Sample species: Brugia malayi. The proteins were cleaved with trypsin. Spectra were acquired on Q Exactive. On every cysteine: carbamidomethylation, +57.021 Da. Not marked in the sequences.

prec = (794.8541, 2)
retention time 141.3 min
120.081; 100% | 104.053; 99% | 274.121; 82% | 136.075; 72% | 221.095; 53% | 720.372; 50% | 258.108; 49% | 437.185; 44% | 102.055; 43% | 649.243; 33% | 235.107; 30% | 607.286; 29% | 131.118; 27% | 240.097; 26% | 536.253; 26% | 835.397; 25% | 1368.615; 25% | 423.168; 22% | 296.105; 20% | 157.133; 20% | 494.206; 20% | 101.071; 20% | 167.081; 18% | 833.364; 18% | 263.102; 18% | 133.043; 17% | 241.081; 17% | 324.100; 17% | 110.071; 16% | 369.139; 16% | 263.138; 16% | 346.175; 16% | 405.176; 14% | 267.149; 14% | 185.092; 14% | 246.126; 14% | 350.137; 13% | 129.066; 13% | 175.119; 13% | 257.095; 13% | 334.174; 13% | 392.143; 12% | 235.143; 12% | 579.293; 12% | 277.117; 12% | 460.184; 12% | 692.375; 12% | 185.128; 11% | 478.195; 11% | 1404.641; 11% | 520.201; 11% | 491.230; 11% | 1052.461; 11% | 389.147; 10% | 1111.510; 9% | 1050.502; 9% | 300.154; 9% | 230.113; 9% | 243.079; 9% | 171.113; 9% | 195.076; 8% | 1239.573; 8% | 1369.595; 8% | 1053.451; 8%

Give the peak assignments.
y(2) +MA = 221.095 | y(3) +E = 350.137 | y(4) +Q = 478.195 | y(9) = 1053.451 | b(2) +LC = 274.121 | b(3) +Y = 437.185 | b(4) +V = 536.253 | b(5) +A = 607.286 | b(6) +L = 720.372 | b(7) +D = 835.397 | b(9) +FE = 1111.510 | b(10) +Q = 1239.573 | b(11) +E = 1368.615 | y(4)-H2O = 460.184 | a(2) = 246.126 | a(5) = 579.293 | a(6) = 692.375 | internal-AL-CO = 157.133 | internal-VA = 171.113 | internal-AL = 185.128 | internal-EQ-CO = 230.113 | internal-DF-CO = 235.107 | internal-YV-CO = 235.143 | internal-EQ-H2O = 240.097 | internal-EQ = 258.108 | internal-DF = 263.102 | internal-YV = 263.138 | internal-FE = 277.117 | internal-CY-CO = 296.105 | internal-ALD = 300.154 | internal-CY = 324.100 | internal-YVA = 334.174 | internal-QEM = 389.147 | internal-DFE = 392.143 | internal-FEQ = 405.176 | internal-CYV = 423.168 | internal-CYVA = 494.206 | internal-DFEQ = 520.201 | imm Q = 101.071 | imm E = 102.055 | imm M = 104.053 | imm F = 120.081 | imm C(cam) = 133.043 | imm Y = 136.075

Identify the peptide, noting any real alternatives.
LCYVALDFEQEMA
Confidence in the match: 0.99
Alternatives: none

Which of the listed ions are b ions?
b2, b3, b4, b5, b6, b7, b9, b10 and b11.